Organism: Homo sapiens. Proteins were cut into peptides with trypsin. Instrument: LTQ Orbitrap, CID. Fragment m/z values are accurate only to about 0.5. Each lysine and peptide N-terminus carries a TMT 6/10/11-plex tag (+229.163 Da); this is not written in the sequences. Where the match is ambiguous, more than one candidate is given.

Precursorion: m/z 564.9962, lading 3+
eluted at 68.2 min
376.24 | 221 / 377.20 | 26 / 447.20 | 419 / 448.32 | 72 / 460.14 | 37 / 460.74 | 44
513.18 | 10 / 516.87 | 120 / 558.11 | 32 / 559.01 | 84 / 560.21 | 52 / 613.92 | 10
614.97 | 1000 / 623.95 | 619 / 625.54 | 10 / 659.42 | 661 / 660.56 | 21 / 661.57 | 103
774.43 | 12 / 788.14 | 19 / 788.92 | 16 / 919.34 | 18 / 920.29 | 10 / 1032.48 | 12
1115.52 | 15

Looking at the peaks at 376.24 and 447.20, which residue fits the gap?
The spacing of 70.96 matches alanine (A), whose residue mass is 71.04.

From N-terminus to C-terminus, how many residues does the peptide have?
Peptide length = 11 residues.

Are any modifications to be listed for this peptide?
No, none.

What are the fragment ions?
614.97 = b9-H2O(2+), 659.42 = b10(2+), 623.95 = b9(2+), 447.20 = y2, 376.24 = y1, 516.87 = b7(2+), 661.57 = y4, 559.01 = precursor-H2O(3+), 448.32 = y2 M+1, 460.14 = b6(2+), 558.11 = b8-H2O(2+), 377.20 = y1 M+1, 919.34 = b6, 1032.48 = b7, 774.43 = y5, 513.18 = b3, 920.29 = b6 M+1

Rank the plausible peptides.
  DPAFQMITIAK (99%)

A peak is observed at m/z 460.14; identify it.
m/z 460.14 is identified as b6(2+), representing the first 6 residues (DPAFQM), charge 2+.

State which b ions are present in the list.
b3, b6, b7, b9 and b10.

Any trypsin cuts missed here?
None present.